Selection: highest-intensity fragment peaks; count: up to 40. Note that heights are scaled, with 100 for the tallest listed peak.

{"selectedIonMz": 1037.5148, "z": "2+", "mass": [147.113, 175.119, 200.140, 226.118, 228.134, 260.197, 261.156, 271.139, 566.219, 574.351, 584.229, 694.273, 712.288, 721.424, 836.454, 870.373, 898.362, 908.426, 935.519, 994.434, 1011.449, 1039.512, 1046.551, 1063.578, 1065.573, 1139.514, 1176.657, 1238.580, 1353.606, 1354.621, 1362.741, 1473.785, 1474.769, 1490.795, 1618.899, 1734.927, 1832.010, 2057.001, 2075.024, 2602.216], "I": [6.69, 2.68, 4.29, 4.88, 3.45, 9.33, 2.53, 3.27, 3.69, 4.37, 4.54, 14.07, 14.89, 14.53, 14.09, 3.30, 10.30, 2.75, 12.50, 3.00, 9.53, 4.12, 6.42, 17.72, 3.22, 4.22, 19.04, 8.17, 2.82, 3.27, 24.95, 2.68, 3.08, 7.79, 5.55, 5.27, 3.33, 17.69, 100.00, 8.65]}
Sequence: [-17.0265]-QNDDKQWLQVDFSNIIK
Confidence in the match: 0.99
Also possible: none
Chemical formula: C93H140N24O30
Backbone bonds with an ion: 11 of 16
Protein match: Uncharacterized protein (NEMVEDRAFT_v1g247592, A7SV43)
Residues: 540-556
Organism: Nematostella vectensis
Observed mass: 2073.015 Da
Annotation: 147.113: y1; 260.197: y2; 574.351: y5; 721.424: y6; 836.454: y7; 935.519: y8; 1063.578: y9; 1176.657: y10; 1362.741: y11; 1490.795: y12; 1618.899: y13; 584.229: b5; 712.288: b6; 898.362: b7; 1011.449: b8; 1139.514: b9; 1238.580: b10; 1353.606: b11; 1046.551: y9-NH3; 1473.785: y12-NH3; 566.219: b5-H2O; 694.273: b6-H2O; 994.434: b8-NH3; 870.373: a7; 200.140: internal-QV-CO; 228.134: internal-QV

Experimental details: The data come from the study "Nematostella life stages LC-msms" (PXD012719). The sample analysed here came from Nematostella vectensis. The digest was prepared with trypsin. Spectrometer: Q Exactive. Fragment peaks have been charge-reduced to 1+ wherever their charge could be determined.